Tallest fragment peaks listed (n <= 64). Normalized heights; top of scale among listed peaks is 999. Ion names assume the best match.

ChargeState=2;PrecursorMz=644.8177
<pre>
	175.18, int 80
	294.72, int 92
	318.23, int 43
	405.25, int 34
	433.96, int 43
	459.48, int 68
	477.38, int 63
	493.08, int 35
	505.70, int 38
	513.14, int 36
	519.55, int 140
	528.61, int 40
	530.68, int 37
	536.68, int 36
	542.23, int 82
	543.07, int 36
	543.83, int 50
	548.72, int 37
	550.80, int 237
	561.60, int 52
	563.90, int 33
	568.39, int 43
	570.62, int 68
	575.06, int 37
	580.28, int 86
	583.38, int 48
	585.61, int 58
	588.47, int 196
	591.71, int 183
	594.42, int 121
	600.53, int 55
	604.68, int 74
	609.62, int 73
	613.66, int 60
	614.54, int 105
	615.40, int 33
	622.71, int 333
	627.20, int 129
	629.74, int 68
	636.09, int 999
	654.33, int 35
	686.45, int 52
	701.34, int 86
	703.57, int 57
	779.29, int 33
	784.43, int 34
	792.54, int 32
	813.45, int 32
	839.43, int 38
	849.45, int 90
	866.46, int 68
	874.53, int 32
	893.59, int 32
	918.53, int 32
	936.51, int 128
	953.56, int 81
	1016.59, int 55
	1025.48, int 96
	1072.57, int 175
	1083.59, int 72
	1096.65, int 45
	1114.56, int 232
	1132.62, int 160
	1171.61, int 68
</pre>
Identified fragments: {"y1": 175.18, "b3-18": 318.23, "b4-18": 405.25, "y6(2+)": 433.96, "y3": 459.48, "y7(2+)": 477.38, "y8(2+)": 550.80, "b5-18": 568.39, "y4": 588.47, "y9(2+)": 594.42, "p-18(2+)": 636.09, "y5-17": 686.45, "b6": 701.34, "y5": 703.57, "y6-17": 849.45, "y6": 866.46, "y7-17": 936.51, "y7": 953.56, "y8-17": 1083.59, "b9-18": 1096.65, "b9": 1114.56}
Assignment: TSFSYDEKRR
Certainty: near certain, 99%
Monoisotopic mass: 1287.6208 Da
Mass error: +0.1 ppm
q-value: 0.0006
Measured neutral mass: 1287.621 Da

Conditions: Recorded for this sample: run type: fraction series; organism: Candidatus Nanohaloarchaeum antarcticus with Halorubrum lacusprofundi (enrichment co-culture); material: cells (whole cell protein extract); extract: SDS-PAGE gel slice, in-gel trypsin digest; fraction: gel slice 52-95 kDa. Peptides were generated by digestion with trypsin. Run on Orbitrap Fusion Lumos. Fragment masses are of low resolution, good to about 0.5 m/z.